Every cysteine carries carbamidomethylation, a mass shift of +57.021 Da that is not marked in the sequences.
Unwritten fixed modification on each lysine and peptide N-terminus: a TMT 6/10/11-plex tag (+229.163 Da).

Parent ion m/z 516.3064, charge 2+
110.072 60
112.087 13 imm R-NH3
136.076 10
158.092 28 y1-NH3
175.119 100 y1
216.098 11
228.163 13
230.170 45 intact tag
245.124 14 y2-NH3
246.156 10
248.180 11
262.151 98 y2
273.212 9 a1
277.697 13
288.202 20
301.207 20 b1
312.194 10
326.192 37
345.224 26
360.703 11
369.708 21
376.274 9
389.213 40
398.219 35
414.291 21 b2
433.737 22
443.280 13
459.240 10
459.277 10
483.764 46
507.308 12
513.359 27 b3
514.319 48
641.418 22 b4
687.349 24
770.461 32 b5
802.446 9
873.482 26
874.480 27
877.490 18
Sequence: ALVQESR
Assignment confidence: 99%
Chemical formula: C41[13C]4H79N12[15N]O14
Mass error: +0.8 ppm
Neutral mass: 1030.598 Da
Order not shown by the fragments: none

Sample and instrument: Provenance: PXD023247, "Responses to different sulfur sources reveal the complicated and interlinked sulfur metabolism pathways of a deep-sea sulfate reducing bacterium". The sample was prepared from Oceanidesulfovibrio marinus. Sample details: run type: fraction series; strain: CS1; material: cells. The protease here was trypsin. Setup: Q Exactive Plus, HCD.